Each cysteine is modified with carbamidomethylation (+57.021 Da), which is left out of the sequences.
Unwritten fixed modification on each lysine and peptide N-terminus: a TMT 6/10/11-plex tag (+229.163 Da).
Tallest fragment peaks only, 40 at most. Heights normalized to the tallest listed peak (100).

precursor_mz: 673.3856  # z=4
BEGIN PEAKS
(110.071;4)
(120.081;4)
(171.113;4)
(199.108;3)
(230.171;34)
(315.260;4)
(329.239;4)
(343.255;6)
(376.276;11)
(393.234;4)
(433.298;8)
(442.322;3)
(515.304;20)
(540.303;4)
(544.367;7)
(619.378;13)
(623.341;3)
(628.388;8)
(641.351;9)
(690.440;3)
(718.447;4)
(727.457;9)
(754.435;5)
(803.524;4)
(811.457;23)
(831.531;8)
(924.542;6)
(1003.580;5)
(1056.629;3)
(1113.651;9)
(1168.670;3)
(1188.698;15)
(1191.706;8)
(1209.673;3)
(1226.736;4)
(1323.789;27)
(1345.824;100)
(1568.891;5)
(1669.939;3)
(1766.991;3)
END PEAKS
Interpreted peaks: {"imm F": 120.081, "tag ion": 230.171, "y(1)": 376.276, "b(1)": 393.234, "b(2)": 540.303, "b(3)-H2O": 623.341, "b(3)": 641.351, "b(4)": 754.435, "b(5)": 811.457, "b(6)": 924.542, "b(7)-H2O": 1003.580, "y(4)": 1056.629, "y(5)": 1113.651, "y(6)": 1226.736, "y(7)": 1323.789, "y(10)": 1568.891, "y(11)": 1669.939, "y(12)": 1766.991}
Plausible peptides:
* YFTLGLPTGSTPLGCYKK [confident]
Chemical formula: C117[13C]12H203N24[15N]3O32S
Monoisotopic mass: 2689.5122 Da
Matched intensity: 40%

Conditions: The sample analysed here came from Homo sapiens. Recorded for this sample: strain: iPSC line with NKX2-1 GFP and SFTPC tdTomato reporters; material: iPSC-derived alveolar epithelial type 2 cells; genotype: doxycycline-inducible KRAS G12D in AAVS1; extract: whole proteome; tmt mix: doxycycline vs vehicle. Proteolytic enzyme: trypsin. The mass spectrometer was Q Exactive HF-X. The software merged each recognised isotope cluster into one peak at charge 1.